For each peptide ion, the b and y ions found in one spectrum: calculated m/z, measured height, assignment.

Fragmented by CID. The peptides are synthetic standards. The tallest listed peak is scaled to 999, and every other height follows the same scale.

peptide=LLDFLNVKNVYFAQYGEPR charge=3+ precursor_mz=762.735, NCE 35
227.18(17) = b2 | 272.17(571) = y2 | 311.15(22) = y5++ |
342.20(77) = b3 | 375.18(51) = y6++ | 401.21(340) = y3 |
410.70(56) = y7++ | 458.24(999) = y4 | 472.28(3) = b8++ |
484.24(109) = y8++ | 489.27(62) = b4 | 529.31(21) = b9++ |
565.77(170) = y9++ | 578.84(110) = b10++ | 602.35(96) = b5 |
615.30(16) = y10++ | 621.30(887) = y5 | 672.32(22) = y11++ |
716.40(65) = b6 | 733.91(148) = b12++ | 736.37(55) = y12++ |
749.36(494) = y6 | 769.42(115) = b13++ | 785.90(38) = y13++ |
815.47(219) = b7 | 820.39(503) = y7 | 833.45(773) = b14++ |
842.93(244) = y14++ | 899.47(151) = y15++ | 943.50(862) = b16++ |
943.56(862) = b8 | 967.46(527) = y8 | 973.00(127) = y16++ |
1056.54(34) = b18++ | 1057.60(47) = b9 | 1087.06(22) = y18++ |
1130.53(198) = y9 | 1156.67(175) = b10 | 1229.59(9) = y10 |
1319.74(162) = b11 | 1343.64(8) = y11 | 1466.80(63) = b12 |
1471.73(1) = y12 | 1537.84(50) = b13 | 1570.80(1) = y13 |
1665.90(4) = b14 | 1684.84(1) = y14 | 1828.96(1) = b15

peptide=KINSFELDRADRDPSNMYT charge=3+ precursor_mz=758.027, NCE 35
222.13(2) = b4++ | 242.19(12) = b2 | 283.13(28) = y2 |
356.23(12) = b3 | 360.19(5) = b6++ | 414.17(14) = y3 |
443.26(11) = b4 | 474.25(7) = b8++ | 492.22(3) = y8++ |
528.21(21) = y4 | 552.30(26) = b9++ | 585.25(38) = y10++ |
590.33(23) = b5 | 615.24(15) = y5 | 645.33(155) = b11++ |
712.30(404) = y6 | 719.37(135) = b6 | 720.81(79) = y12++ |
723.38(79) = b12++ | 777.35(100) = y13++ | 780.89(825) = b13++ |
827.32(21) = y7 | 829.42(14) = b14++ | 832.46(13) = b7 |
841.88(45) = y14++ | 915.41(91) = y15++ | 929.96(62) = b16++ |
947.48(81) = b8 | 958.93(188) = y16++ | 983.43(102) = y8 |
995.48(399) = b17++ | 1015.95(999) = y17++ | 1072.49(840) = y18++ |
1077.01(225) = b18++ | 1098.45(11) = y9 | 1103.58(8) = b9 |
1169.49(23) = y10 | 1174.62(1) = b10 | 1289.65(15) = b11 |
1325.59(10) = y11 | 1445.75(1) = b12 | 1560.78(2) = b13 |
1829.81(1) = y15

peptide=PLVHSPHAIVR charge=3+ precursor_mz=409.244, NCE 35
175.12(73) = y1 | 194.14(6) = y3++ | 211.14(361) = b2 |
224.14(16) = b4++ | 267.66(21) = b5++ | 274.19(58) = y2 |
298.19(165) = y5++ | 310.21(114) = b3 | 316.18(310) = b6++ |
346.71(120) = y6++ | 384.71(272) = b7++ | 387.27(504) = y3 |
390.23(292) = y7++ | 420.23(129) = b8++ | 447.27(59) = b4 |
458.31(653) = y4 | 458.76(653) = y8++ | 476.77(31) = b9++ |
508.29(999) = y9++ | 526.31(45) = b10++ | 534.30(86) = b5 |
564.84(435) = y10++ | 595.37(68) = y5 | 631.36(86) = b6 |
692.42(181) = y6 | 779.45(190) = y7

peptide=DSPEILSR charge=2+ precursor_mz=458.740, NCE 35
175.12(33) = y1 | 203.07(37) = b2 | 262.15(98) = y2 |
300.12(1) = b3 | 357.71(999) = y6++ | 375.24(130) = y3 |
401.23(11) = y7++ | 429.16(10) = b4 | 488.32(39) = y4 |
542.25(47) = b5 | 617.36(13) = y5 | 655.33(49) = b6 |
714.41(125) = y6 | 742.36(8) = b7

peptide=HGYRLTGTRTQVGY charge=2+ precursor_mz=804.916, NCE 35
239.10(9) = y2 | 338.17(13) = y3 | 358.15(31) = b3 |
393.21(3) = b7++ | 443.73(16) = b8++ | 466.23(3) = y4 |
491.75(9) = y9++ | 514.25(84) = b4 | 521.78(95) = b9++ |
548.29(1) = y10++ | 567.28(35) = y5 | 572.30(119) = b10++ |
626.34(56) = y11++ | 636.33(98) = b11++ | 685.87(75) = b12++ |
707.88(85) = y12++ | 714.38(280) = b13++ | 723.38(999) = y6 |
728.38(28) = b6 | 736.39(111) = y13++ | 785.41(43) = b7 |
824.43(32) = y7 | 881.45(105) = y8 | 886.45(15) = b8 |
982.50(198) = y9 | 1042.55(20) = b9 | 1095.58(254) = y10 |
1143.60(3) = b10 | 1251.68(3) = y11 | 1414.74(1) = y12

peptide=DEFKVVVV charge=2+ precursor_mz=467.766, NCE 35
217.15(291) = y2 | 245.08(243) = b2 | 272.20(1) = y5++ |
310.16(1) = b5++ | 316.22(17) = y3 | 345.73(7) = y6++ |
359.69(27) = b6++ | 392.15(48) = b3 | 409.23(402) = b7++ |
410.25(10) = y7++ | 415.29(19) = y4 | 520.24(15) = b4 |
543.39(83) = y5 | 619.31(39) = b5 | 690.45(441) = y6 |
718.38(466) = b6 | 817.45(999) = b7